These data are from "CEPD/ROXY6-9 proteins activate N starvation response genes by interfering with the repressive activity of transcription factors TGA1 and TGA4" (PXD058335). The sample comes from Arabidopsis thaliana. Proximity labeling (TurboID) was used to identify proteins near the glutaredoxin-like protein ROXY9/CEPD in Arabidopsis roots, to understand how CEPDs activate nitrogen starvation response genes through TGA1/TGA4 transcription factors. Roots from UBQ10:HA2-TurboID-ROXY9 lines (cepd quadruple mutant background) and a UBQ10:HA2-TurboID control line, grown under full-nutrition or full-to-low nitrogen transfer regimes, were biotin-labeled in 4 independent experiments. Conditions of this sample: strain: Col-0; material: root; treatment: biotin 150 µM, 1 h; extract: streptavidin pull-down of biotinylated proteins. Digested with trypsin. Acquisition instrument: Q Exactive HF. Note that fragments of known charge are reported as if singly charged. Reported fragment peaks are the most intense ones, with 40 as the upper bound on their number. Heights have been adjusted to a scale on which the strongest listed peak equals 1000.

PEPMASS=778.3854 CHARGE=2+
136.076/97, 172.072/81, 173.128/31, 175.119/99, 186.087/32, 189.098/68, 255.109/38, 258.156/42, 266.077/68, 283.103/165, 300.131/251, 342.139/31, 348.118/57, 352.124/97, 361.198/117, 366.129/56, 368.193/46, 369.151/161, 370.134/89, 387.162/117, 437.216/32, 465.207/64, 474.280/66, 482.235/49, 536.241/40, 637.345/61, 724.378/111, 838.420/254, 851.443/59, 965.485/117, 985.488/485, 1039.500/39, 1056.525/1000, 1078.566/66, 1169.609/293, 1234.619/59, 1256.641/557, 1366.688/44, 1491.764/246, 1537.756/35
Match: NGQSIAFNSYIWR, near certain, 99%
Formula: C71H102N20O20
Theoretical neutral mass: 1554.7579 Da
Explained intensity: 77%
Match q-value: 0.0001
Observed mass: 1554.756 Da
Residues the ladder does not order: N1-G2
Fragment assignments: {"imm. Y": 136.076, "b2": 172.072, "y1": 175.119, "internal GQ": 186.087, "b3-NH3": 283.103, "b3": 300.131, "y2": 361.198, "b4-H2O": 369.151, "b4-NH3": 370.134, "b4": 387.162, "y3": 474.280, "b5-H2O": 482.235, "y4": 637.345, "y5": 724.378, "y6": 838.420, "y7": 985.488, "y8-NH3": 1039.500, "y8": 1056.525, "y9": 1169.609, "y10": 1256.641, "y11-H2O": 1366.688}